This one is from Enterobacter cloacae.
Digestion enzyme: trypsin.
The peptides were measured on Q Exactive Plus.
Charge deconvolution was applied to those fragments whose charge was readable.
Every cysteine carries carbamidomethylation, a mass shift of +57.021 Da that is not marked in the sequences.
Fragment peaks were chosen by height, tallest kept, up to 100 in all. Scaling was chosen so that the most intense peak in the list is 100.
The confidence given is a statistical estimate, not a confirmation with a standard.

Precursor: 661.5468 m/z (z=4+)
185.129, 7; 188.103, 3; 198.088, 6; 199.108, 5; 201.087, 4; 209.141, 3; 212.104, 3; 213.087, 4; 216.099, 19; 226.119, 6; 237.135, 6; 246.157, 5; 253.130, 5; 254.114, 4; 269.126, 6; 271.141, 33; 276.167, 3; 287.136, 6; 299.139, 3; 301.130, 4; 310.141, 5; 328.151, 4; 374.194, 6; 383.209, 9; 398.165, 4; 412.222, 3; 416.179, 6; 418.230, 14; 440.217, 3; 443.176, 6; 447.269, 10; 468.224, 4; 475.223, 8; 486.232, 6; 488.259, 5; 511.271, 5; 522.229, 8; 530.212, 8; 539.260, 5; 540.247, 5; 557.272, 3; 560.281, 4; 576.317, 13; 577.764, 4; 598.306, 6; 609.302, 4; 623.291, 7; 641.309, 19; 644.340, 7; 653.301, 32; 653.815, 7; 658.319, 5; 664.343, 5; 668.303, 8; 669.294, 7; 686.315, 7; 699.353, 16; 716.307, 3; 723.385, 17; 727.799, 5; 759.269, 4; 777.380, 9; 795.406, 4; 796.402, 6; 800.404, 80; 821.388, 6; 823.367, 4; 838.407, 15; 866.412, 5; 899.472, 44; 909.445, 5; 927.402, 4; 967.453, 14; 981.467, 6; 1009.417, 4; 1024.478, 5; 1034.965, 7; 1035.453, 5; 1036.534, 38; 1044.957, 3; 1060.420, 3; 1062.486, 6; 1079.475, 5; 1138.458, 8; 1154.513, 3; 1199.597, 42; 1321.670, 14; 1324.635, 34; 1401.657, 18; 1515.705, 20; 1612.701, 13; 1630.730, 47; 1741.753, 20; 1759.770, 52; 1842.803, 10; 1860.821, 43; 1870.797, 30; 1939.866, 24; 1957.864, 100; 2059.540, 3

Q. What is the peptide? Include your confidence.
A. NGVNTAEPTEDNSDYHVTTSQHAR
Conf.: firm

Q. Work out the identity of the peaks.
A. int. NT-CO (188.103), int. NT-H2O (198.088), int. PT (199.108), int. AE (201.087), int. HV-CO (209.141), int. NT (216.099), int. HV (237.135), y2 (246.157), b3-H2O (253.130), b3-NH3 (254.114), int. NTA-H2O (269.126), b3 (271.141), int. NTA (287.136), int. YH (301.130), int. EPT-H2O (310.141), int. EPT (328.151), int. NTAE (416.179), int. PTED (443.176), b5-H2O (468.224), b5 (486.232), y4 (511.271), b6-H2O (539.260), b6-NH3 (540.247), b6 (557.272), y5 (598.306), y17 3+ (653.301), a7 (658.319), b7-H2O (668.303), b7-NH3 (669.294), b7 (686.315), y6 (699.353), y7 (800.404), b9-H2O (866.412), y8 (899.472), y18-H2O 2+ (1034.965), y18-NH3 2+ (1035.453), y9 (1036.534), y19 2+ (1079.475), y10 (1199.597), y12 (1401.657), y13 (1515.705), y14-H2O (1612.701), y14 (1630.730), y15-H2O (1741.753), y15 (1759.770), y16-H2O (1842.803), y16 (1860.821), y17-H2O (1939.866), y17 (1957.864)

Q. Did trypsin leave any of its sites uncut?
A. Zero.

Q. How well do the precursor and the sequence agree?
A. The theoretical value, m/z 661.5471, yields a relative error of -0.5 ppm.

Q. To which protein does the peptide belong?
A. Translation initiation factor IF-2 (infB, A0A7H9K0H0), residues 218 to 241.

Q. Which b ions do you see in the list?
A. b3, b5, b6 and b7.